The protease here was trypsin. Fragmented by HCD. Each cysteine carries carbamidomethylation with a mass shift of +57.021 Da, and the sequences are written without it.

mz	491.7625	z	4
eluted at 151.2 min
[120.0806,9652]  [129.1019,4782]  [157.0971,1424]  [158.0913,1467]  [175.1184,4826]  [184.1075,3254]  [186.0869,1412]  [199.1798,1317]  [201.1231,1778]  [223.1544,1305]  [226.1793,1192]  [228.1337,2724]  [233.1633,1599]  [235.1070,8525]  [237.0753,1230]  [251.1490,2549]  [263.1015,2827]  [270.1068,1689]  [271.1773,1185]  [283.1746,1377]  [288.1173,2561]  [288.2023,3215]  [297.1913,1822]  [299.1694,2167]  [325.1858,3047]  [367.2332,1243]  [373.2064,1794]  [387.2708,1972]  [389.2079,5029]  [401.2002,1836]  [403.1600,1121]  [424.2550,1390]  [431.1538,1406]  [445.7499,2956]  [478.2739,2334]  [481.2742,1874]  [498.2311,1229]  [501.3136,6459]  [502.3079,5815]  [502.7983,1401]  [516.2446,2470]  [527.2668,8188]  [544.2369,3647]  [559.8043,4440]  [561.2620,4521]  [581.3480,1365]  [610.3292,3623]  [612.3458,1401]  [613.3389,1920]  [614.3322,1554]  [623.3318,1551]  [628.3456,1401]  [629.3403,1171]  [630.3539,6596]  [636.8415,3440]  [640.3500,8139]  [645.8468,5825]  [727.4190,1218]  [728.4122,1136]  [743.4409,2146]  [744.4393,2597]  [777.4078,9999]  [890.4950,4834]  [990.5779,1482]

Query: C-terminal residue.
Arginine (R).

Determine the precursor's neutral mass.
Taking the proton mass 1.00728 off the m/z and then multiplying by 4 gives 1963.021 Da.

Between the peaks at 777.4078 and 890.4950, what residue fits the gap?
gap=113.0872; residue=leucine or isoleucine (L/I); residue mass=113.0841

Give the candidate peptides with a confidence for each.
1) N(+0.98)FLNAIATDIIHLHSQR 95%

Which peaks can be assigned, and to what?
- imm. F, 120.0806
- y1-NH3, 158.0913
- y1, 175.1184
- internal-NA, 186.0869
- internal-IH-CO, 223.1544
- internal-LN, 228.1337
- a2, 235.1070
- internal-IH, 251.1490
- b2, 263.1015
- internal-ATD-H2O, 270.1068
- internal-ATD, 288.1173
- internal-LNA, 299.1694
- y6++, 389.2079
- internal-IATD, 401.2002
- y7++, 445.7499
- y4, 527.2668
- b5-NH3, 544.2369
- y9++, 559.8043
- b5, 561.2620
- y10++, 610.3292
- y11-H2O++, 636.8415
- y5, 640.3500
- y11++, 645.8468
- y6, 777.4078
- y7, 890.4950